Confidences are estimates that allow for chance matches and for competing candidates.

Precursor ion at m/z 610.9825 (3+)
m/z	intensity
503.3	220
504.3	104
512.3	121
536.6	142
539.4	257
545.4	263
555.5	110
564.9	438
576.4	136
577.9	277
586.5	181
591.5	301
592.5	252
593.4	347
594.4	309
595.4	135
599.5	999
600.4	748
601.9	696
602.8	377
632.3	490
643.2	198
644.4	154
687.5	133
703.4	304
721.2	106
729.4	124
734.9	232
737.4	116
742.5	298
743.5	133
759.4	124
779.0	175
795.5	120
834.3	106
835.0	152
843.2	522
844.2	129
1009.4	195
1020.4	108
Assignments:
ion	m/z
y4	503.3
y6	729.4
y10^2	545.4
b5	742.5
b5 isotope	743.5
Proposed sequence: FMRFC[+57.0215]TGSDLLLKDK
Confidence: very likely
Chemical formula: C81H131N21O23S2
Calculated monoisotopic mass: 1829.9168 Da
Backbone bonds with an ion: 3 of 14
Source protein: Uncharacterized protein (CGI_10006644, K1RY25)
Location: 451-465
Protein's organism: Magallana gigas
Neutral mass: 1829.926 Da

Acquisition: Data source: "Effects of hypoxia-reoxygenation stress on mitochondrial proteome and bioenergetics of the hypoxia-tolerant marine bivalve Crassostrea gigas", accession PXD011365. Sample species: Magallana gigas. Recorded for this sample: material: gill mitochondria; extract: phosphoprotein-enriched mitochondrial proteins. For digestion, trypsin was used. MS2 resolution: low (0.5 m/z tolerance).